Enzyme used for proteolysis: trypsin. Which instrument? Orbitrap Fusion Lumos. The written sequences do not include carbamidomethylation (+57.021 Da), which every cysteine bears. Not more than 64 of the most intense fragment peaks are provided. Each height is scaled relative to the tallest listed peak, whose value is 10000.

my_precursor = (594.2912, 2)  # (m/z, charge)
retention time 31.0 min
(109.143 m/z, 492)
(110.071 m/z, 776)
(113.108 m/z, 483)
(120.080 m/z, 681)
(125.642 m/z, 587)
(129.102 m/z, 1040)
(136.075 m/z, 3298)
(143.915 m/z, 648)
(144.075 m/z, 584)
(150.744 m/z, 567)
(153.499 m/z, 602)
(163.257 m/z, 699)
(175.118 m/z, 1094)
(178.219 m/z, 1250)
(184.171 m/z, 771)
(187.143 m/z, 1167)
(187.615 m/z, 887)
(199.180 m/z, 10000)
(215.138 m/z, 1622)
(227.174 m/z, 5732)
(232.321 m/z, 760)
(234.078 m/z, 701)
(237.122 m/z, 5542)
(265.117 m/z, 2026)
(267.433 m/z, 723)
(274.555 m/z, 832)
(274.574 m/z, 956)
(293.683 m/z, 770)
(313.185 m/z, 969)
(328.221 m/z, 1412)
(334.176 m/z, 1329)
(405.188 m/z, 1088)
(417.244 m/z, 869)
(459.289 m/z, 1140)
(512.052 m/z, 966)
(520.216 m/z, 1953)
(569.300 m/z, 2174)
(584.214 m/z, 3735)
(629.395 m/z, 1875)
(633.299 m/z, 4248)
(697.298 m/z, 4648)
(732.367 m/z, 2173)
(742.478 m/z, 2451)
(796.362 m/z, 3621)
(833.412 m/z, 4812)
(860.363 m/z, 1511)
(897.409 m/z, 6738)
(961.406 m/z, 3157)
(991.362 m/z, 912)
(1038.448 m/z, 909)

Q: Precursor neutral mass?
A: 1186.568 Da = 2 × (m/z − 1.00728).

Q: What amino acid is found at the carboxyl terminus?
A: R = arginine.

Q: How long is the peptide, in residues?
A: It contains 9 residues.

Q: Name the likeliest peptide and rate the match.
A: LLTYLDM[Oxidation]M[Oxidation]R (prob. 0.99)

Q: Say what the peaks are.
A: 175.118 y1 | 584.214 y4 | 697.298 y5 | 860.363 y6 | 961.406 y7 | 227.174 b2 | 328.221 b3 | 405.188 y3-CH4SO | 520.216 y4-CH4SO | 633.299 y5-CH4SO | 796.362 y6-CH4SO | 897.409 y7-CH4SO | 199.180 a2 | 136.075 imm Y
Probable co-eluting peptide: IGYILGLPSKK (2+), giving 334.176 b3 | 459.289 y4 | 629.395 y6 | 742.478 y7